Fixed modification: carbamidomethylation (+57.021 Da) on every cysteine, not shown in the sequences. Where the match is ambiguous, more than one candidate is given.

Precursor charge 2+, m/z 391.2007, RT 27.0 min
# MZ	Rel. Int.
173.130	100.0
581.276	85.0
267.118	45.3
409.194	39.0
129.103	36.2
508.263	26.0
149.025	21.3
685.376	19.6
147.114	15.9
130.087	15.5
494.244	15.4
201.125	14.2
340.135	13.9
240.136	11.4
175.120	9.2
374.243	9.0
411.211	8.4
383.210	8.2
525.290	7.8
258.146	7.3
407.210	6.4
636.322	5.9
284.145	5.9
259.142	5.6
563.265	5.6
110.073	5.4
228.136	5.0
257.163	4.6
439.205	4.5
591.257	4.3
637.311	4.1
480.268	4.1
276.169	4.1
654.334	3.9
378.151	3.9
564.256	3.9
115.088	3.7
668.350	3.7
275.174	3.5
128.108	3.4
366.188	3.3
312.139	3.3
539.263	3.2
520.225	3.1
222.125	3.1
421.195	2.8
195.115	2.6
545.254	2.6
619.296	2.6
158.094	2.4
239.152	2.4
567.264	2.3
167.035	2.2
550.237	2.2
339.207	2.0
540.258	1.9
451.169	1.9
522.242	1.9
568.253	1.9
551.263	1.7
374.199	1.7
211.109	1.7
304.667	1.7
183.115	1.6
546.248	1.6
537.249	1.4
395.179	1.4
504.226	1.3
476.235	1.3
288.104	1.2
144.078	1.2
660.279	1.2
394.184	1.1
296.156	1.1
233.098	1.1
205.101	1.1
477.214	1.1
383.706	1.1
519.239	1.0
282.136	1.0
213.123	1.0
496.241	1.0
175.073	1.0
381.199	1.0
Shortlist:
1) SLSSMTR, probability 99%
Chemical formula: C30H56N10O12S
Calculated mass: 780.3800 Da
Species: Homo sapiens
Stretches of unproven order: S1-L2
Assigned peaks: y1 +R 175.120; y2 +T 276.169; y3 +M 407.210; y4 +S 494.244; y5 +S 581.276; b2 +SL 201.125; y1-NH3 158.094; y2-NH3 259.142; y4-H2O 476.235; y4-NH3 477.214; y5-H2O 563.265; y5-H2O++ 282.136; b2-H2O 183.115; a2 173.130

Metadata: Species: Homo sapiens. enzyme=trypsin. These are HCD spectra.